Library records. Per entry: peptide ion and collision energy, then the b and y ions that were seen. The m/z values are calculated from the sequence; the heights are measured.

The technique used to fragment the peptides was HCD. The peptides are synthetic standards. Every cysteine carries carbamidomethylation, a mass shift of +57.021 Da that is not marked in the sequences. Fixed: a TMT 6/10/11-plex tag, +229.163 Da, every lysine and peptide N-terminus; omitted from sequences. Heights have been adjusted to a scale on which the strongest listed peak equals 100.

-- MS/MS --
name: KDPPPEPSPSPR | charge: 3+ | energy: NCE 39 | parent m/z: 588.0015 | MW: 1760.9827
MZ | INTENSITY | label
294.2177 | 2 | b1^2
351.7312 | 100 | b2^2
400.2575 | 4 | b3^2
448.7839 | 2 | b4^2
456.2565 | 1 | y4
482.2484 | 2 | y9^2
561.8316 | 2 | b6^2
640.3413 | 6 | y6
702.4550 | 3 | b2
866.4366 | 2 | y8
1060.5422 | 11 | y10

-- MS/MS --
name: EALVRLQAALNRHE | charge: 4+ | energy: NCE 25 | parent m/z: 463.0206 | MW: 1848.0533
MZ | INTENSITY | label
148.0604 | 18 | y1
278.1353 | 4 | y4^2
285.1194 | 5 | y2
334.6774 | 9 | y5^2
370.1959 | 7 | y6^2
430.2499 | 6 | b2
441.2205 | 4 | y3
456.2974 | 5 | b6^2
520.3267 | 31 | b7^2
522.3210 | 19 | b12^3
543.3340 | 6 | b3
555.2634 | 42 | y4
555.8453 | 81 | b8^2
568.0073 | 66 | b13^3
591.3638 | 100 | b9^2
647.9059 | 13 | b10^2
653.8705 | 5 | y11^2
668.3475 | 34 | y5
739.3846 | 5 | y6
782.9779 | 4 | b12^2

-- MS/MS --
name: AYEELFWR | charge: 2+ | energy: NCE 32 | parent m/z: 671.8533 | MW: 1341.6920
MZ | INTENSITY | label
175.1190 | 67 | y1
301.2073 | 33 | b1
361.1983 | 10 | y2
464.2707 | 13 | b2
508.2667 | 9 | y3
593.3132 | 30 | b3
621.3508 | 47 | y4
722.3558 | 77 | b4
750.3933 | 28 | y5
835.4399 | 93 | b5
879.4359 | 14 | y6
982.5083 | 100 | b6
1042.4993 | 43 | y7
1168.5876 | 21 | b7

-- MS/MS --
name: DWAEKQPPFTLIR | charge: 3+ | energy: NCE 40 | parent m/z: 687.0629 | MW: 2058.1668
MZ | INTENSITY | label
175.1190 | 71 | y1
288.2030 | 8 | y2
345.1971 | 66 | b1
373.7316 | 2 | y6^2
401.2871 | 6 | y3
422.2580 | 3 | y7^2
502.3347 | 7 | y4
531.2765 | 24 | b2
544.8107 | 46 | b5^2
602.3136 | 26 | b3
608.8400 | 100 | b6^2
649.4032 | 8 | y5
657.3663 | 14 | b7^2
664.9162 | 14 | y9^2
705.8927 | 2 | b8^2
729.4375 | 10 | y10^2
731.3562 | 30 | b4
746.4559 | 26 | y6
764.9561 | 10 | y11^2
779.4269 | 20 | b9^2
829.9507 | 15 | b10^2
843.5087 | 94 | y7
857.9957 | 24 | y12^2
886.4928 | 5 | b11^2
943.0349 | 10 | b12^2
971.5673 | 17 | y8
1088.6140 | 6 | b5
1216.6726 | 18 | b6
1328.8252 | 2 | y9
1557.8466 | 6 | b9